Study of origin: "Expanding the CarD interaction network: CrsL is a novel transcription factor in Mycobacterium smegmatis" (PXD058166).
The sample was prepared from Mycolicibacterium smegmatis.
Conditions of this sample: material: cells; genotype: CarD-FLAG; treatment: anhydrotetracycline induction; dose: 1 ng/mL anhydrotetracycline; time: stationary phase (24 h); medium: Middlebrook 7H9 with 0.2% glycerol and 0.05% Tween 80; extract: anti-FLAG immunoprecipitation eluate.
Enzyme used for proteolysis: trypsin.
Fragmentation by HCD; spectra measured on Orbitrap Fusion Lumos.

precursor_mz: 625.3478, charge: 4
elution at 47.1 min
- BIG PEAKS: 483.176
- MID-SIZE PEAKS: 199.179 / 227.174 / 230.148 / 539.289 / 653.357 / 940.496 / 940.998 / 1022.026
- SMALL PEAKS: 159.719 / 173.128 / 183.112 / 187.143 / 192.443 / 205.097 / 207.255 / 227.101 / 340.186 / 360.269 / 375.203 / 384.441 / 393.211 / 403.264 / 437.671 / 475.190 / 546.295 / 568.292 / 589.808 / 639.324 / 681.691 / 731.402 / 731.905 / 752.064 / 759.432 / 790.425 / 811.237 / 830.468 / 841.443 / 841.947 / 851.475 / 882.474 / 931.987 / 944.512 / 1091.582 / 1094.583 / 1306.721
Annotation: y4 (403.26) | y7 (759.43) | y8 (830.47) | y9 (944.51) | y10 (1091.58) | y10 2+ (546.30) | y12 2+ (653.36) | y14 2+ (731.40) | y16 2+ (841.44) | y18 2+ (940.50) | y19 2+ (1022.03) | y19 3+ (681.69) | b2 (227.17) | b10 (1094.58) | y18-NH3 2+ (931.99) | a2 (199.18) | int LFN (375.20) | int TKY (393.21) | y14 2+ isotope (731.91) | y16 2+ isotope (841.95) | y18 2+ isotope (941.00)
Peptide call: IITKYPTGYGVTLFNALQDKGAK [99%]
Modified residues: none
Calculated mass: 2497.3581 Da
Share of listed intensity explained: 47%
Cleavages seen: 12 of 22
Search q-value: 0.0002
Measured neutral mass: 2497.362 Da